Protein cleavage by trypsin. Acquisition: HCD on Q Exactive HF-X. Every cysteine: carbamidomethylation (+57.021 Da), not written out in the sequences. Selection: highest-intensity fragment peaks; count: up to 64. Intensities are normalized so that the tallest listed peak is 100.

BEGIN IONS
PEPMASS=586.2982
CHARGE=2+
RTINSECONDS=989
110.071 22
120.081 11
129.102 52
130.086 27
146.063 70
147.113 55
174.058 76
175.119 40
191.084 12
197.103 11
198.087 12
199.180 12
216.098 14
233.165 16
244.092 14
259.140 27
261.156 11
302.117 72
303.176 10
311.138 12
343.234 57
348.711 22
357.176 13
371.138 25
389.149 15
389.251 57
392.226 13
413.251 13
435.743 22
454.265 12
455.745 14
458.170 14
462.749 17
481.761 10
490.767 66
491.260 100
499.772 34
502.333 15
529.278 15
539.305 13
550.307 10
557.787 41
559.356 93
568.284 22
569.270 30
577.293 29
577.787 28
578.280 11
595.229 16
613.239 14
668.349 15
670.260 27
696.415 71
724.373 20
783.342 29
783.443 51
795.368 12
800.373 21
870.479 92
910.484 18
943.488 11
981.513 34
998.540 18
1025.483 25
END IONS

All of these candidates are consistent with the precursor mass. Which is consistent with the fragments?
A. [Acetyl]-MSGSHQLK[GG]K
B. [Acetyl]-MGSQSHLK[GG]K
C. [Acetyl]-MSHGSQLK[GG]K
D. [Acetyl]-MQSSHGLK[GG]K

D ([Acetyl]-MQSSHGLK[GG]K). How many b and y ions does each candidate match? 9 for A, 9 for B, 9 for C and 19 for D.

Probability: 0.99
Ions assigned:
491.260 y8-NH3++
559.356 y4
870.479 y7
174.058 b1
302.117 b2
696.415 y5
146.063 a1
490.767 y8-H2O++
389.251 y2
147.113 y1
129.102 y1-H2O
783.443 y6
499.772 y8++
981.513 y8-NH3
783.342 b7
577.293 p-H2O++
577.787 p-NH3++
130.086 y1-NH3
670.260 b6
371.138 b3-H2O
1025.483 b8
435.743 y7++
348.711 y5++
110.071 imm H
998.540 y8
595.229 b5-H2O
502.333 y3
389.149 b3
613.239 b5
216.098 int(QS)
458.170 b4-H2O
392.226 y6++
413.251 int(GLK[GG])
198.087 int(QS-H2O)
550.307 int(HGLK[GG])